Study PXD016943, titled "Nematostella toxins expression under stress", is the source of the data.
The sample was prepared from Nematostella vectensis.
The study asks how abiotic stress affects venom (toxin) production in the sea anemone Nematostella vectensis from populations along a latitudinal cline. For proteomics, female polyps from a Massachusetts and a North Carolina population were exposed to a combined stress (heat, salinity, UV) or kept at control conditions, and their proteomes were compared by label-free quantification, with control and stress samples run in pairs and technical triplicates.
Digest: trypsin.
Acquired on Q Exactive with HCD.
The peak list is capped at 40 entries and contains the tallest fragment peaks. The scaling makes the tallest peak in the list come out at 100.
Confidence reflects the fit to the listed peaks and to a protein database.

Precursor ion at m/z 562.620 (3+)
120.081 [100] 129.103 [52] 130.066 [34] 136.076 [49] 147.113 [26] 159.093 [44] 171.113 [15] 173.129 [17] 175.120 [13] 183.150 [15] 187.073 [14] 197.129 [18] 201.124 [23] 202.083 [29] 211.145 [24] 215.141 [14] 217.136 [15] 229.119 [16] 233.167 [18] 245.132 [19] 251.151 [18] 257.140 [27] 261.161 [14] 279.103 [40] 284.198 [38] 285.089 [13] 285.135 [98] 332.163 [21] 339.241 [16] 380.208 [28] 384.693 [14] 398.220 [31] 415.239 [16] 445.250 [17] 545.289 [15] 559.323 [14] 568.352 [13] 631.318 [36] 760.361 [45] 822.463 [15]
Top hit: QIDRNWIEGEVNGR (probable)
Explained intensity: 17%
Bonds covered: 5 of 13
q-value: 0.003
Species: Nematostella vectensis
What each peak is: 159.093 immonium W, 175.120 y1, 257.140 b4++, 445.250 y4, 631.318 y6, 760.361 y7